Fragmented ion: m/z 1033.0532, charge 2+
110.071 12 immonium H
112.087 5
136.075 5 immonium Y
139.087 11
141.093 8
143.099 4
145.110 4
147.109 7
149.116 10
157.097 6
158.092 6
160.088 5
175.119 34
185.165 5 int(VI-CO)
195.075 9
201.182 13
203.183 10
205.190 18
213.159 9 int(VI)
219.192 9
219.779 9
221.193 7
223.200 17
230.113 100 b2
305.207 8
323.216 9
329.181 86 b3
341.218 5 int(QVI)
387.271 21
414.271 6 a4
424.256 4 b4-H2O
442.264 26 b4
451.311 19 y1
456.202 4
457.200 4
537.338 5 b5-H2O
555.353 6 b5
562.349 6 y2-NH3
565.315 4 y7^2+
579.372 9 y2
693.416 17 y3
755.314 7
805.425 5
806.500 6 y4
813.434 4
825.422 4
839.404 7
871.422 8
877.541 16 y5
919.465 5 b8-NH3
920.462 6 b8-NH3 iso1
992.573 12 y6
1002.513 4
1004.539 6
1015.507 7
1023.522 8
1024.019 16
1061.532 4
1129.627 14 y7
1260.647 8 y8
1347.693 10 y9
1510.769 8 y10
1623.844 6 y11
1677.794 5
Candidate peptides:
  TQVILYSMHDALNQK[iTRAQ8plex]	99%
Elemental formula: C84[13C]7H149N24[15N]O27S
Calculated monoisotopic mass: 2064.0981 Da
Precursor error: -3.0 ppm
Bond coverage: 13 of 14
Protein's organism: Penaeus vannamei
Precursor neutral mass: 2064.092 Da

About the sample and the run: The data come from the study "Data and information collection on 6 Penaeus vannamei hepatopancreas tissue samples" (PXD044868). The biological source of the sample is Penaeus vannamei. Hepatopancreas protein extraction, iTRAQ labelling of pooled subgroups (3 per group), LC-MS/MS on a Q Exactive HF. Sample details: material: hepatopancreas; treatment: white spot syndrome virus infection; time: 12 h post infection. The protease used was trypsin. Acquired on Q Exactive HF.